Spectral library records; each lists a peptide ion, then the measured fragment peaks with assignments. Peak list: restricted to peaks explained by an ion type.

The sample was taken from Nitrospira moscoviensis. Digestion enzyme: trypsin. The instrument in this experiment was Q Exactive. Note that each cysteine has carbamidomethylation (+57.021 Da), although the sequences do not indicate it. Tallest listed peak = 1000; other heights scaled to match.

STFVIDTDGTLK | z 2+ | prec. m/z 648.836
120.08 [1000] "immonium F"
129.10 [208] "y1-H2O"
147.11 [72] "y1"
161.09 [120] "a2"
171.08 [87] "b2-H2O"
189.09 [105] "b2"
219.15 [244] "int(FV-CO)"
247.14 [69] "int(FV)"
260.20 [70] "y2"
318.14 [528] "b3-H2O"
336.15 [153] "b3"
418.26 [111] "y4"
634.34 [81] "y6"
749.35 [224] "y7"
862.45 [412] "y8"
961.51 [146] "y9"
P(correct): 99%

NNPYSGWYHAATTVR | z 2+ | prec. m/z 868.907
136.07 [125] "immonium Y"
159.09 [115] "immonium W"
175.12 [396] "y1"
201.10 [114] "a2"
212.07 [392] "b2-NH3"
229.09 [626] "b2"
233.13 [664] "int(PY-CO)"
261.12 [239] "int(PY)"
309.12 [231] "b3-NH3"
326.14 [344] "b3"
330.14 [140] "int(PYS-H2O)"
331.14 [87] "int(SGW)"
348.15 [296] "int(PYS)"
375.23 [119] "y3"
378.21 [136] "y7 2+"
405.18 [106] "int(PYSG)"
472.18 [141] "b4-NH3"
476.28 [150] "y4"
547.32 [367] "y5"
581.29 [105] "y10 2+"
618.35 [638] "y6"
624.81 [287] "y11 2+"
706.34 [135] "y12 2+"
754.86 [613] "y13 2+"
755.41 [976] "y7"
918.47 [1000] "y8"
1104.55 [262] "y9"
1161.58 [764] "y10"
1248.61 [994] "y11"
1411.67 [327] "y12"
1508.72 [545] "y13"
P(correct): 99%

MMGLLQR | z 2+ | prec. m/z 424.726
86.10 [579] "immonium L/I"
104.05 [1000] "immonium M"
158.09 [161] "y1-NH3"
175.12 [268] "y1"
235.09 [467] "a2"
586.37 [822] "y5"
717.40 [225] "y6"
P(correct): 95%

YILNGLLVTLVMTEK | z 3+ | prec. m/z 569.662
129.10 [254] "y1-H2O"
130.09 [135] "y1-NH3"
136.08 [1000] "immonium Y"
147.11 [353] "y1"
185.16 [285] "int(LV-CO)"
187.14 [602] "int(TL-CO)"
213.16 [227] "int(LV)"
215.14 [419] "int(TL)"
249.16 [846] "a2"
258.14 [222] "y2-H2O"
276.15 [252] "y2"
277.15 [310] "b2"
285.15 [627] "int(LNG)"
296.19 [177] "int(LVT-H2O)"
314.21 [260] "int(LVT)"
377.20 [655] "y3"
398.24 [206] "int(ILNG)"
490.23 [140] "y4-H2O"
508.24 [715] "y4"
544.27 [332] "b5-NH3"
561.30 [306] "b5"
607.31 [813] "y5"
657.36 [286] "b6-NH3"
720.39 [409] "y6"
821.44 [643] "y7"
920.51 [230] "y8"
P(correct): 99%